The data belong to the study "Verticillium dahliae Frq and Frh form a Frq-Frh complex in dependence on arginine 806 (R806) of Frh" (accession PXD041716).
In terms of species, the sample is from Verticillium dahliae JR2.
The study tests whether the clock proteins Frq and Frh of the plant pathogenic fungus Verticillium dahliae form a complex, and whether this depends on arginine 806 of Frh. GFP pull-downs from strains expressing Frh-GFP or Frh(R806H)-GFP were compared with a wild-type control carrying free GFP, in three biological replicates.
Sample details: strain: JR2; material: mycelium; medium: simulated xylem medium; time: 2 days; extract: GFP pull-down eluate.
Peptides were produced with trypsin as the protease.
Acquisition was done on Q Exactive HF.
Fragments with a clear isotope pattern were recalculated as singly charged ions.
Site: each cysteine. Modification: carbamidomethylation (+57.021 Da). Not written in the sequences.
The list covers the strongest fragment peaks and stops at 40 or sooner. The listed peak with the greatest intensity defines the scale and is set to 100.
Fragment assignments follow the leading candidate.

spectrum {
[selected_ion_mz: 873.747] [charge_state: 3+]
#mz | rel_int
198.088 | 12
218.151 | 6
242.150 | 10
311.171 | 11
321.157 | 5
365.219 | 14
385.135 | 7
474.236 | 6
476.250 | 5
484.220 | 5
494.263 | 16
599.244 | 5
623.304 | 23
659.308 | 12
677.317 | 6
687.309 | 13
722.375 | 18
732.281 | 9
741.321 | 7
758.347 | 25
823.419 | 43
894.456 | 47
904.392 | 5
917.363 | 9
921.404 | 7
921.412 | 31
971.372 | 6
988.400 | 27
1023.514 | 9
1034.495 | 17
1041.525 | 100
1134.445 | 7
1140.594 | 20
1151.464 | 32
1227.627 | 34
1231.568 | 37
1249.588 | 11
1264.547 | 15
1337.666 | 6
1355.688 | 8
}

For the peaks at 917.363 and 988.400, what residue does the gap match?
Delta = 71.037; match: alanine (A) (residue mass 71.037).

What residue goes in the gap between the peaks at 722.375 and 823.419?
The peaks are 101.044 apart, matching threonine (T) with residue mass 101.048.

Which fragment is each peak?
| m/z | ion |
|---|---|
| 218.15 | y2 |
| 365.22 | y3 |
| 494.26 | y4 |
| 623.30 | y5 |
| 722.38 | y6 |
| 823.42 | y7 |
| 894.46 | y8 |
| 1041.53 | y9 |
| 1140.59 | y10 |
| 1227.63 | y11 |
| 1355.69 | y12 |
| 385.14 | b4 |
| 732.28 | b7 |
| 917.36 | b9 |
| 988.40 | b10 |
| 1151.46 | b11 |
| 1264.55 | b12 |
| 476.25 | y4-H2O |
| 1023.51 | y9-H2O |
| 1337.67 | y12-H2O |
| 971.37 | b10-NH3 |
| 1134.45 | b11-NH3 |
| 242.15 | internal LQ |

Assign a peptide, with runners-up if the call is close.
DDPGPSYNAAYLQSVFATVEEFAK [99%]

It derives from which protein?
1,3-beta-glucanosyltransferase (BJF96_g5848, A0A2J8CNV3), residues 133 to 156.

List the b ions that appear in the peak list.
b4, b7, b9, b10, b11 and b12.

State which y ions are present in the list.
y2, y3, y4, y5, y6, y7, y8, y9, y10, y11 and y12.